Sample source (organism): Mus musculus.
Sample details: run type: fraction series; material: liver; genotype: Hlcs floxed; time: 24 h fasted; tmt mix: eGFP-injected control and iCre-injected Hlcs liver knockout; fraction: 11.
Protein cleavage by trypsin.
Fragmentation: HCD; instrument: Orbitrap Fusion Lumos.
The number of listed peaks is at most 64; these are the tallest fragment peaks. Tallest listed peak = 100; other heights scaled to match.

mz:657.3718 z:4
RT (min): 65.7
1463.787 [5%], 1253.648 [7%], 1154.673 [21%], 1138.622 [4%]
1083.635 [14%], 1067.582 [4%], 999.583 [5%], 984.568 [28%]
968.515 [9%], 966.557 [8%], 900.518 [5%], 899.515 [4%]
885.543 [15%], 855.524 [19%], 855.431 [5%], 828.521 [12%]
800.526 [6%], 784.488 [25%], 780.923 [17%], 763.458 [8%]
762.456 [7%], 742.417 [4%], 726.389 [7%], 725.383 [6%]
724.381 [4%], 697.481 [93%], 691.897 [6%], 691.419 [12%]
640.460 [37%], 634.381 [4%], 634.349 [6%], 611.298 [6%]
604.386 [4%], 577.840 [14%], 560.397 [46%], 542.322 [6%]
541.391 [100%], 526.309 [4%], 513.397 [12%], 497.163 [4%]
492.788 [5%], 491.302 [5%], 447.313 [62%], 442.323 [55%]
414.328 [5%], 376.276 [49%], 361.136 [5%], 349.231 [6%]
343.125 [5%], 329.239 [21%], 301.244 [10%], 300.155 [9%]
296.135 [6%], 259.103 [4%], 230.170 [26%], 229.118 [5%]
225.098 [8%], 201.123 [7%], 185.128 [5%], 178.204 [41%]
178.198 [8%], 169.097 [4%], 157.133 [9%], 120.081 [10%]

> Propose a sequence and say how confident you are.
{"[+229.1629]-VLVVGMGNSGTDIAVEASHLAK[+229.1629]": "99%"}

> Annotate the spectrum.
internal IA-CO 157.133
internal IA 185.128
internal DI-CO 201.123
internal SH 225.098
internal DI 229.118
cleaved tag 230.170
internal GNS 259.103
internal ASH 296.135
internal DIA 300.155
a(1) 301.244
b(1) 329.239
y(4)(2+) 349.231
internal SGTD 361.136
y(1) 376.276
a(2) 414.328
b(2) 442.323
y(2) 447.313
y(7)(2+) 492.788
a(3) 513.397
b(3) 541.391
y(8)(2+) 542.322
y(3) 560.397
y(9)(2+) 577.840
y(10)(2+) 634.381
b(4) 640.460
y(11)(2+) 691.897
b(5) 697.481
y(12)(2+) 742.417
y(5) 784.488
a(6) 800.526
b(6) 828.521
y(6) 855.524
b(7) 885.543
y(7)-H2O 966.557
y(7) 984.568
b(8) 999.583
y(8) 1083.635
y(9) 1154.673

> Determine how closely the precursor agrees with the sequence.
Theoretical m/z 657.3714; mass error +0.6 ppm.

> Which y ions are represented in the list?
y1, y2, y3, y4, y5, y6, y7, y8, y9, y10, y11 and y12.